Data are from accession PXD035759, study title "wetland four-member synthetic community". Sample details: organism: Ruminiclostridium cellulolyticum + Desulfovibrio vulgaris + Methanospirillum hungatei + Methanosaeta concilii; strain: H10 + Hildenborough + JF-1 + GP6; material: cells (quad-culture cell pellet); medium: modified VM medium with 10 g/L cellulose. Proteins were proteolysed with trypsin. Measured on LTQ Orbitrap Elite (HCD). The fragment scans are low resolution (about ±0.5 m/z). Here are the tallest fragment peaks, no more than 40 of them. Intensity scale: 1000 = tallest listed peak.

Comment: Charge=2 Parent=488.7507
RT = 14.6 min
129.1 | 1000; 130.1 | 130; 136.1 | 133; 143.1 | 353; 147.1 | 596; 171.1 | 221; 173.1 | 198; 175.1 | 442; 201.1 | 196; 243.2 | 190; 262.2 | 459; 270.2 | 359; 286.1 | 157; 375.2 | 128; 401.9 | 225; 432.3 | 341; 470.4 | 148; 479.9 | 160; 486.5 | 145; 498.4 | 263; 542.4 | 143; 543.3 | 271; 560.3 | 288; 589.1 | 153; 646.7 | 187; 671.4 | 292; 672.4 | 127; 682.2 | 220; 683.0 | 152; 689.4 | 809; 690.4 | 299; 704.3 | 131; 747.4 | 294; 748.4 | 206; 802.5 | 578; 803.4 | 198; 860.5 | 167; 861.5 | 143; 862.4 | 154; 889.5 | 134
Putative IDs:
  SSIEQGLKD (near certain)
Calculated mass: 975.4873 Da
Mass error: -0.5 ppm
Intensity explained: 52%
Bond coverage: 7 of 8
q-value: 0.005
Protein match: ATP synthase subunit b (atpF, B8I575)
Order taken from the database: K8-D9
Identified fragments: 262.2 y2, 375.2 y3, 432.3 y4, 560.3 y5, 689.4 y6, 802.5 y7, 401.9 y7^2, 889.5 y8, 175.1 b2, 543.3 y5-NH3, 671.4 y6-H2O, 270.2 b3-H2O, 147.1 a2, 479.9 prec-H2O^2, 690.4 y6 M+1, 803.4 y7 M+1